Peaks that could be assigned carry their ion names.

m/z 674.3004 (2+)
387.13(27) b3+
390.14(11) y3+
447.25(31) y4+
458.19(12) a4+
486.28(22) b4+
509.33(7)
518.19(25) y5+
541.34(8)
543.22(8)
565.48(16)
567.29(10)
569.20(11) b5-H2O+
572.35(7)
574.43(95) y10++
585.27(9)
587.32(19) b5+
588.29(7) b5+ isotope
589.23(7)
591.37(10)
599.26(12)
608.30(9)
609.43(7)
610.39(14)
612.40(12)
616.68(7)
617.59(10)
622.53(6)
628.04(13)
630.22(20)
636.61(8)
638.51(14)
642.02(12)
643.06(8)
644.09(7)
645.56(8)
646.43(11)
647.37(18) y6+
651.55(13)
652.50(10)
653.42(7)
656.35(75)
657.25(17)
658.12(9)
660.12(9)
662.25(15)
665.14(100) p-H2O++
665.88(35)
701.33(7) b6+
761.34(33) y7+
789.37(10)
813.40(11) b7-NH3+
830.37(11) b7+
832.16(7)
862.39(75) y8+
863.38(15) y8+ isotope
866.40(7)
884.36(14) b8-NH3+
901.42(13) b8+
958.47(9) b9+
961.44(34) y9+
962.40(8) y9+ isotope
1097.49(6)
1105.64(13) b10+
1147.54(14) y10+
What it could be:
  AEWVTNEAGFSH (99%)
Mods: none
Molecular formula: C60H82N16O20
Precursor error: -2.1 ppm
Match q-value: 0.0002

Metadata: Recorded for this sample: run type: standard; material: synthetic tryptic peptide pool. Instrument used: Orbitrap Fusion ETD. Fragmentation used: CID. Low-resolution MS/MS; allow 0.5 m/z on fragment masses. These are synthetic peptides, not a digest.